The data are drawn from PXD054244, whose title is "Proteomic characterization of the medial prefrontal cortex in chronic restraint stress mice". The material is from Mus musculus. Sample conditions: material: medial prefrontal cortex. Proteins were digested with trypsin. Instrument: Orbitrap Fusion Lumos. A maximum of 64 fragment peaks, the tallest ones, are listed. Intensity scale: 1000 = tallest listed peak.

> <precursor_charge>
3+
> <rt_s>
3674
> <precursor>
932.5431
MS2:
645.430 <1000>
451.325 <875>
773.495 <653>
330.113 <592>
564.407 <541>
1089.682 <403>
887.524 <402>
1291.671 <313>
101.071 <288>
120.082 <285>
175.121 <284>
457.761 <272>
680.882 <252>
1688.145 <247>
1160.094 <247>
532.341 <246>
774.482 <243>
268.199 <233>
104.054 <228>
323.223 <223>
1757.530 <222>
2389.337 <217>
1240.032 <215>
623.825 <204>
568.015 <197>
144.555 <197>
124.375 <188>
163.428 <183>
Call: [TMTpro]-NLIQNMNNIISFPLDSLLK[TMTpro]
Estimated confidence: fairly high
Modified residues: a TMTpro tag on the N-terminus and a TMTpro tag on K19 | Formula: C114[13C]14H213N27[15N]4O35S | Calculated mass: 2794.5912 Da | Precursor mass error: +5.8 ppm | Bond coverage: 7 of 18 | From protein: Arf-GAP with SH3 domain, ANK repeat and PH domain-containing protein 2 (Asap2, Q7SIG6) | Location: 114-132 | Species: Mus musculus | Neutral mass: 2794.607 Da | Order taken from the database: N1-L2, M6-F12, P13-L17
Fragment assignments: 451.325 y1, 564.407 y2, 1089.682 y7, 532.341 b2, 645.430 b3, 773.495 b4, 887.524 b5, 101.071 Q immonium, 104.054 M immonium, 120.082 F immonium